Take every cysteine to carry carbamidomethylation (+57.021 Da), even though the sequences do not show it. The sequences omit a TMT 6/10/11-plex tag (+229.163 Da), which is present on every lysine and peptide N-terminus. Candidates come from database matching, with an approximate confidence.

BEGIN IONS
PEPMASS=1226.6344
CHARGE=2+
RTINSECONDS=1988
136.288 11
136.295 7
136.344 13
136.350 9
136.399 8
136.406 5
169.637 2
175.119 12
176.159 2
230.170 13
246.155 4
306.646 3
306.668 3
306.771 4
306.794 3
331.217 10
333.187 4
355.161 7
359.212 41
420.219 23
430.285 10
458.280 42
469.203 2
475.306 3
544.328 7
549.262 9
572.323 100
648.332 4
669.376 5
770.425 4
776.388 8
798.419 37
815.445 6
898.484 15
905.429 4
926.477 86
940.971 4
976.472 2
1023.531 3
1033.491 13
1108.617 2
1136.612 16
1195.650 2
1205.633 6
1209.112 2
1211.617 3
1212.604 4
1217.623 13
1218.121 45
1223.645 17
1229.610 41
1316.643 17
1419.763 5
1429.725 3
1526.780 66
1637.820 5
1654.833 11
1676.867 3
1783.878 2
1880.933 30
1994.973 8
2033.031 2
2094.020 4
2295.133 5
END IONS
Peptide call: EVNPEQPLSPVGAEQVESSAR
Probability correct: 0.99
Next best: none found
Mods: only the fixed ones; Elemental formula: C101[13C]4H171N28[15N]O38; Calculated monoisotopic mass: 2451.2444 Da; Precursor mass error: +4.0 ppm; Intensity explained: 89%; Bonds covered: 19 of 20; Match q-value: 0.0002; Observed mass: 2451.254 Da; Order not fixed by the main ion series: P10-V11
Annotation: y1 +R (175.119); y2 +A (246.155); y3 +S (333.187); y4 +S (420.219); y5 +E (549.262); y6 +V (648.332); y7 +Q (776.388); y8 +E (905.429); y9 +A (976.472); y10 +G (1033.491); y12 +PV (1229.610); y13 +S (1316.643); y14 +L (1429.725); y15 +P (1526.780); y16 +Q (1654.833); y17 +E (1783.878); y18 +P (1880.933); y18²⁺ (940.971); y19 +N (1994.973); b1 +E (359.212); b2 +V (458.280); b3 +N (572.323); b4 +P (669.376); b5 +E (798.419); b6 +Q (926.477); b7 +P (1023.531); b8 +L (1136.612); b9 +S (1223.645); b11 +PV (1419.763); b14 +GAE (1676.867); b17 +QVE (2033.031); y16-NH3 (1637.820); b9-H2O (1205.633); a1 (331.217); a2 (430.285); a3 (544.328); a5 (770.425); a6 (898.484); a8 (1108.617); a9 (1195.650); precursor-H2O²⁺ (1217.623); precursor-NH3²⁺ (1218.121); internal-PEQ (355.161); internal-NPEQ (469.203); cleaved tag (230.170)

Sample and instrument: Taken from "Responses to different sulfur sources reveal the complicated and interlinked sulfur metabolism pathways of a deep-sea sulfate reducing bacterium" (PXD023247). The specimen is from Oceanidesulfovibrio marinus. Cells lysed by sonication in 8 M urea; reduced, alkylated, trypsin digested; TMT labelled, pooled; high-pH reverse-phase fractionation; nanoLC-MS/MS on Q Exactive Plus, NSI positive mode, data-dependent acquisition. The sample: run type: fraction series; strain: CS1; material: cells. The enzyme used for digestion was trypsin. Spectra were acquired by HCD fragmentation; the instrument was Q Exactive Plus.